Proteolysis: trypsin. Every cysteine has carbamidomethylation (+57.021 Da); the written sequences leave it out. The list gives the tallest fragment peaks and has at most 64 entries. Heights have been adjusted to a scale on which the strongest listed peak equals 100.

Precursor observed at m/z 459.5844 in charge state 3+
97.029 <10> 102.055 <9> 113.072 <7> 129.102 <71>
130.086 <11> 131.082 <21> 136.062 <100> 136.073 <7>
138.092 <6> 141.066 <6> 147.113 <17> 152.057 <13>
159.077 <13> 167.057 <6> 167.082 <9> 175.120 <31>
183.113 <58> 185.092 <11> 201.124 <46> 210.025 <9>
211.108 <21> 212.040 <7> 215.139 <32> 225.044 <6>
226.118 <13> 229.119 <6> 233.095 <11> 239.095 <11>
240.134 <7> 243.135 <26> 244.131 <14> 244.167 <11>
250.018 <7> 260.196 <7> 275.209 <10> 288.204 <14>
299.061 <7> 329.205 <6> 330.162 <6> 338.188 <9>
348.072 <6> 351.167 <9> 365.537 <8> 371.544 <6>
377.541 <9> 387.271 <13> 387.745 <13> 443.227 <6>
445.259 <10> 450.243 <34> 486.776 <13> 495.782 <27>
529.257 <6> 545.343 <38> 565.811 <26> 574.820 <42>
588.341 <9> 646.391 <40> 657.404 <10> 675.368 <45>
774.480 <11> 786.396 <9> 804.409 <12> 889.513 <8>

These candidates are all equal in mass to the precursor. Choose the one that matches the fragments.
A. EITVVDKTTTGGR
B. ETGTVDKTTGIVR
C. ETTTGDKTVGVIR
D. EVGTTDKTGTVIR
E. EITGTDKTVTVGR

The answer is EVGTTDKTGTVIR, option D.

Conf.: 99%
Annotation: y(1) = 175.120 | y(2) = 288.204 | y(3) = 387.271 | y(5) = 545.343 | y(6) = 646.391 | y(7) = 774.480 | y(7)^2 = 387.745 | y(8) = 889.513 | y(8)^2 = 445.259 | y(9)^2 = 495.782 | y(11)^2 = 574.820 | b(2) = 229.119 | y(9)-H2O^2 = 486.776 | y(11)-H2O^2 = 565.811 | b(2)-H2O = 211.108 | a(1) = 102.055 | a(2) = 201.124